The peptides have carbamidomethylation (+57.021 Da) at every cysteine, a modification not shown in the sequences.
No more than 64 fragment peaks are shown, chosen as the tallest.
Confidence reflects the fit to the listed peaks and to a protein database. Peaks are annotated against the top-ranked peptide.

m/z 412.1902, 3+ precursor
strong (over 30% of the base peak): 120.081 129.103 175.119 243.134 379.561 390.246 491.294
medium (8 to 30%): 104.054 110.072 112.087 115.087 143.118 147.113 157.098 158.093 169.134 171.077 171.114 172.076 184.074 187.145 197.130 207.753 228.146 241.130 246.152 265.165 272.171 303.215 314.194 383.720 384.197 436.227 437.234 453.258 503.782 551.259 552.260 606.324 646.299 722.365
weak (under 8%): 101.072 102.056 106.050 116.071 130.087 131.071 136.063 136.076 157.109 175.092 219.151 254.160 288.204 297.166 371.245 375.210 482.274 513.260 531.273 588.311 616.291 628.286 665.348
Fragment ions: 112.087 [imm(R-NH3)], 120.081 [imm(F)], 157.109 [y1-H2O], 158.093 [y1-NH3], 175.119 [y1], 228.146 [b2], 246.152 [y4++], 297.166 [b3-H3PO4], 303.215 [y2], 384.197 [b4-H3PO4], 390.246 [y3], 491.294 [y4], 531.273 [b5-H3PO4], 588.311 [y5-H2O], 606.324 [y5], 646.299 [b6-H3PO4]
Call: RAS[Phospho]SFDTSKR (very likely, 90%); RASS[Phospho]FDTSKR (long shot, 5%)
Same sequence; the site is what is uncertain.
Formula: C47H80N17O20P
Precursor mass error: -1.2 ppm
Bonds covered: 6 of 9
From protein: Serine/threonine protein kinase (ptk-2, Q7SDZ6)
Protein positions: 279-288
Organism: Neurospora crassa
Stretches of unproven order: R1-A2, S3-F5

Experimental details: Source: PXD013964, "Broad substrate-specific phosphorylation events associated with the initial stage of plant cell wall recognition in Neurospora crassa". Sample source (organism): Neurospora crassa. Sample details: strain: FGSC 2489; genotype: wild type; medium: Vogel's salts, pre-grown on 2% sucrose; treatment: cellobiose; dose: 0.5%; time: 2 minute; extract: IMAC phosphopeptide enrichment. Protein cleavage by trypsin. Note that the instrument was Q Exactive.